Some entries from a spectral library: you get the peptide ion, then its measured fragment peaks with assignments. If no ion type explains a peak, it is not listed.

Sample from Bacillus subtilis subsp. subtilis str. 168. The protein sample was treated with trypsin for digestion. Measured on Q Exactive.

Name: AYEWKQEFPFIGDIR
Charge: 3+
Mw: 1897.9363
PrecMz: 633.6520
ms2:
  101.071: 265  # imm. Q
  102.056: 789  # imm. E
  120.081: 5921  # imm. F
  136.076: 5464  # imm. Y
  159.092: 975  # imm. W
  175.119: 1732  # y_1
  207.113: 4659  # a_2
  217.134: 1846  # FP-CO internal
  235.108: 1847  # b_2
  240.098: 401  # QE-H2O internal
  245.129: 1312  # FP internal
  258.108: 575  # QE internal
  271.176: 374  # y_2-NH3
  288.203: 10000  # y_2
  293.115: 224  # YE internal
  315.182: 356  # WK internal
  364.150: 352  # b_3
  405.178: 292  # QEF internal
  409.234: 466  # y_7²⁺
  460.252: 1228  # y_4
  530.262: 316  # PFIGD internal
  533.270: 338  # KQEF internal
  550.229: 155  # b_4
  572.286: 151  # EWKQ internal
  573.339: 1886  # y_5
  720.407: 1935  # y_6
  788.381: 143  # b_6-H2O
  806.380: 187  # b_6
  817.458: 5135  # y_7
  935.428: 641  # b_7
  936.434: 655  # b_7 iso1
  964.532: 303  # y_8
  1082.505: 707  # b_8
  1221.626: 234  # y_10
ID confidence: secure

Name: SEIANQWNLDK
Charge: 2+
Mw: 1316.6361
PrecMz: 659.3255
ms2:
  101.071: 266  # imm. Q
  102.056: 308  # imm. E
  129.102: 1054  # y_1-H2O
  130.087: 704  # y_1-NH3
  147.113: 1323  # y_1
  157.134: 1157  # IA-CO internal
  159.092: 199  # imm. W
  185.129: 1190  # IA internal
  186.088: 1019  # AN internal
  189.087: 4819  # a_2
  199.072: 219  # b_2-H2O
  200.140: 207  # NL-CO internal
  217.082: 10000  # b_2
  228.135: 384  # NL internal
  243.110: 717  # NQ internal
  244.130: 213  # y_2-H2O
  262.140: 1808  # y_2
  299.172: 239  # IAN internal
  301.130: 375  # WN internal
  302.172: 292  # a_3
  312.155: 237  # b_3-H2O
  314.145: 687  # ANQ internal
  330.166: 2217  # b_3
  375.223: 876  # y_3
  401.204: 318  # b_4
  429.188: 314  # NQW internal
  472.242: 224  # y_4-NH3
  489.267: 1857  # y_4
  529.244: 199  # WNLD internal
  675.347: 1893  # y_5
  786.378: 673  # y_6-NH3
  803.405: 928  # y_6
  900.430: 170  # y_7-NH3
  917.447: 2988  # y_7
  971.461: 539  # y_8-NH3
  988.487: 4854  # y_8
  1101.569: 1019  # y_9
ID confidence: secure

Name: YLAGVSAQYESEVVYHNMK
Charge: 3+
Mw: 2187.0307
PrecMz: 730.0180
ms2:
  101.072: 687  # imm. Q
  102.055: 241  # imm. E
  110.072: 127  # imm. H
  129.067: 105  # AG internal
  129.102: 531  # y_1-H2O
  130.086: 202  # y_1-NH3
  131.081: 247  # SA-CO internal
  136.076: 10000  # imm. Y
  147.113: 424  # y_1
  157.097: 212  # GV internal
  157.134: 205  # LA-CO internal
  159.076: 424  # SA internal
  185.128: 240  # LA internal
  200.103: 325  # AQ internal
  226.119: 239  # GVS-H2O internal
  228.135: 637  # AGV internal
  242.150: 227  # LAG internal
  244.130: 254  # GVS internal
  249.160: 6831  # a_2
  269.125: 350  # SAQ-H2O internal
  277.155: 2852  # b_2
  287.136: 786  # SAQ internal
  292.129: 218  # QY internal
  301.128: 120  # YH internal
  315.166: 239  # AGVS internal
  348.192: 341  # b_3
  386.205: 265  # VSAQ internal
  392.196: 801  # y_3
  529.256: 1268  # y_4
  692.318: 1622  # y_5
  773.380: 419  # b_8-NH3
  791.393: 645  # y_6
  883.423: 279  # y_15-H2O²⁺
  890.463: 569  # y_7
  956.461: 220  # y_17²⁺
  1019.495: 193  # y_8
  1106.532: 1212  # y_9
  1235.570: 1005  # y_10
  1398.641: 1874  # y_11
  1509.655: 171  # y_12-NH3
  1526.703: 115  # y_12
ID confidence: secure